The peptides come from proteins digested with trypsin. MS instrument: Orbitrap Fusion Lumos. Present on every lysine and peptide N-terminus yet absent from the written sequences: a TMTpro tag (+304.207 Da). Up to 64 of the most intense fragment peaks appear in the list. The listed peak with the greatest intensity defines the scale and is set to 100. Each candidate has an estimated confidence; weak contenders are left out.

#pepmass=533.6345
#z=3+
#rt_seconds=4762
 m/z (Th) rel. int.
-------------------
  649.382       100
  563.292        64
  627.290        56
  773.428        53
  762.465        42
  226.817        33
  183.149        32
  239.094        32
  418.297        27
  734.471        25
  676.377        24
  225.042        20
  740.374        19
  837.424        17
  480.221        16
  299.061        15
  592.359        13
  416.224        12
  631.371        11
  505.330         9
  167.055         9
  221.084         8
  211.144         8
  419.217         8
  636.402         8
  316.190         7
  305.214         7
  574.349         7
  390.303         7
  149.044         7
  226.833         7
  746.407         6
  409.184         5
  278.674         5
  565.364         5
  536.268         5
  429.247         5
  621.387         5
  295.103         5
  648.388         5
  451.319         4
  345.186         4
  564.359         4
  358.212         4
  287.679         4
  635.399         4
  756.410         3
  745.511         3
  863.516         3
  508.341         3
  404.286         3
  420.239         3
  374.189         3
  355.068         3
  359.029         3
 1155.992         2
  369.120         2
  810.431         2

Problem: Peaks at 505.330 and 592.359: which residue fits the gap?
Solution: Between the peaks lies a gap of 87.029, matching serine (S), for which the residue mass is 87.032.

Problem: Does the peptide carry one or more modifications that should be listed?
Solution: The answer is yes: oxidation on M10.

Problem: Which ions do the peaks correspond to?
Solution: 409.184 is y3 +M[Oxidation]SR; 480.221 is y4 +A; 627.290 is y5 +F; 740.374 is y6 +I; 837.424 is y7 +P; 419.217 is y7++; 418.297 is b1 +I; 505.330 is b2 +S; 592.359 is b3 +S; 649.382 is b4 +G; 762.465 is b5 +L; 345.186 is y3-CH4SO; 416.224 is y4-CH4SO; 563.292 is y5-CH4SO; 676.377 is y6-CH4SO; 773.428 is y7-CH4SO; 574.349 is b3-H2O; 631.371 is b4-H2O; 390.303 is a1; 621.387 is a4; 734.471 is a5; 183.149 is LP-CO internal; 211.144 is LP internal; 358.212 is PIF internal; 429.247 is PIFA internal; 305.214 is cleaved tag

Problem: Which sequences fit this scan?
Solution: ISSGLPIFAM[Oxidation]SR
Certainty: 99%

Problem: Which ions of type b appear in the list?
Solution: b1, b2, b3, b4 and b5.

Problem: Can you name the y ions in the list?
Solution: y3, y4, y5, y6 and y7.

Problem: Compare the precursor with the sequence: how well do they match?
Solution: The m/z should be 533.6347 in theory, so the error is -0.4 ppm.

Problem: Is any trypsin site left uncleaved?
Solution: No missed cleavages.